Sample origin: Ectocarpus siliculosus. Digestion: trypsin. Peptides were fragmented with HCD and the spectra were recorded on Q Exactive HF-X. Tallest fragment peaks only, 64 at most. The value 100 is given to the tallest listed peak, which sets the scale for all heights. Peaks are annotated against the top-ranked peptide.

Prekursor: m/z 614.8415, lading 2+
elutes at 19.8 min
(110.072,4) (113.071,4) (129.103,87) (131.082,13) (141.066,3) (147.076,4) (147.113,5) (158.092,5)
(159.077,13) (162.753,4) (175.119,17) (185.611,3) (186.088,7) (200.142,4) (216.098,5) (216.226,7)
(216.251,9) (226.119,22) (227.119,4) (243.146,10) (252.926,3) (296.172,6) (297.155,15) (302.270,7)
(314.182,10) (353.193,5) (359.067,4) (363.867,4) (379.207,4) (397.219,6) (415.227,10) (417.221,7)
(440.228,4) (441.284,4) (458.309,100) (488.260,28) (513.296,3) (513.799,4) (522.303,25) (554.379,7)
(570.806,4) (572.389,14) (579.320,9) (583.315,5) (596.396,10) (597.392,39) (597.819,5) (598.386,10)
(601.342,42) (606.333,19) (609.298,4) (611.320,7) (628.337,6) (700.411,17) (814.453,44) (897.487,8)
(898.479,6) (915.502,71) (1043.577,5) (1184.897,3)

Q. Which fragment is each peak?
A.
| m/z | ion |
|---|---|
| 915.502 | y8 |
| 814.453 | y7 |
| 601.342 | y5 |
| 488.260 | y4 |
| 522.303 | y9++ |
| 606.333 | p-NH3++ |
| 175.119 | y1 |
| 700.411 | y6 |
| 297.155 | b3-NH3 |
| 314.182 | b3 |
| 243.146 | NK internal |
| 415.227 | b4 |
| 579.320 | y10++ |
| 897.487 | y8-H2O |
| 417.221 | y3 |
| 186.088 | b2 |
| 611.320 | b6-NH3 |
| 898.479 | y8-NH3 |
| 628.337 | b6 |
| 296.172 | b3-H2O |
| 397.219 | b4-H2O |
| 158.092 | a2 |
| 216.098 | TN internal |
| 570.806 | y10-NH3++ |
| 513.799 | y9-H2O++ 13C |
| 513.296 | y9-H2O++ |

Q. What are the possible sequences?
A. ANKTNVIANQR (99%)

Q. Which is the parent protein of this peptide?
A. Eukaryotic translation initiation factor 3 30 kDa subunit (Esi_0403_0019, D7G0I5), residues 189 to 199.

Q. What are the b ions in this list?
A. b2, b3, b4 and b6.

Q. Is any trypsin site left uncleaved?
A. After K3; 1 in total.